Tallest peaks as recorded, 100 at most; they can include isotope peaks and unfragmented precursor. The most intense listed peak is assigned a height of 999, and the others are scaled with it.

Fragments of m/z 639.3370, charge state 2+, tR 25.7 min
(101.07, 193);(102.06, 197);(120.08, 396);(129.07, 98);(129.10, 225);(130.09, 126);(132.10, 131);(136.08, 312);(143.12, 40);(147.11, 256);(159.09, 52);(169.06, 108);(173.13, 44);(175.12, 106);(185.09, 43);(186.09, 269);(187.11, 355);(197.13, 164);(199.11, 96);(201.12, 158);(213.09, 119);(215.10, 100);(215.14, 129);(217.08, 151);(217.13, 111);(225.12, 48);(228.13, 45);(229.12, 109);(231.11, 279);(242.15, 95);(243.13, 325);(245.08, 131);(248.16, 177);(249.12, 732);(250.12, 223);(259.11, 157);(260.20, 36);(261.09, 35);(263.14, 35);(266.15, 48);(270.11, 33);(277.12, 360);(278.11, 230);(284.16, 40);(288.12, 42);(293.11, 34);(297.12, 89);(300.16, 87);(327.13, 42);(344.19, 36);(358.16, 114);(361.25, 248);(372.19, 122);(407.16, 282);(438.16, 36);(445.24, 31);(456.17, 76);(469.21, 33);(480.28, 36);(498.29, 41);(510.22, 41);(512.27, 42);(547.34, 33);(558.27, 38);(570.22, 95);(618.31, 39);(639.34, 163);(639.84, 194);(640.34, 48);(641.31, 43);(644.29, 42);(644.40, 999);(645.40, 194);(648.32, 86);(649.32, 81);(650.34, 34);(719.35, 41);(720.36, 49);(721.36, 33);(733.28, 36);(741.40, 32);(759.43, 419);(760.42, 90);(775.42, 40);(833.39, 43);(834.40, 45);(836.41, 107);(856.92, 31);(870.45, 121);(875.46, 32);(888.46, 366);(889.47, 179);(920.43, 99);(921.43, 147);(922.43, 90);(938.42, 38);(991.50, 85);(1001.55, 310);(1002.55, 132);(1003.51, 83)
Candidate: EFLEDPSVLTK (99%)
PTMs: none
Molecular formula: C58H92N12O20
Calculated monoisotopic mass: 1276.6551 Da
Error: +3.4 ppm
Explained intensity: 57%
Backbone bonds with an ion: 8 of 10
Organism: Homo sapiens
Order not fixed by the main ion series: E1-F2, S7-V8
Peak labels: a1 at 102.06, immonium F at 120.08, y1-H2O at 129.10, y1-NH3 at 130.09, y1 at 147.11, int PS at 185.09, int SV at 187.11, int LT-H2O at 197.13, int DP at 213.09, int LT at 215.14, int ED-CO at 217.08, int LE-H2O at 225.12, int LE at 243.13, int ED at 245.08, y2 at 248.16, a2 at 249.12, b2-H2O at 259.11, int PSV-H2O at 266.15, b2 at 277.12, int PSV at 284.16, int LED at 358.16, y3 at 361.25, b3-H2O at 372.19, int PSVLT at 498.29, y5 at 547.34, y6 at 644.40, y6 13C at 645.40, y7 at 759.43, y7 13C at 760.42, y8-H2O at 870.45, y8 at 888.46, y8 13C at 889.47, y9 at 1001.55, y9 13C at 1002.55

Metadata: The sample was prepared from Homo sapiens. Sample details: run type: fraction series; strain: Hep3B; material: cells; health: hepatocellular carcinoma; method: Q Exactive, data-dependent LC-MS/MS; fraction: fraction 23. Which fragmentation method? HCD.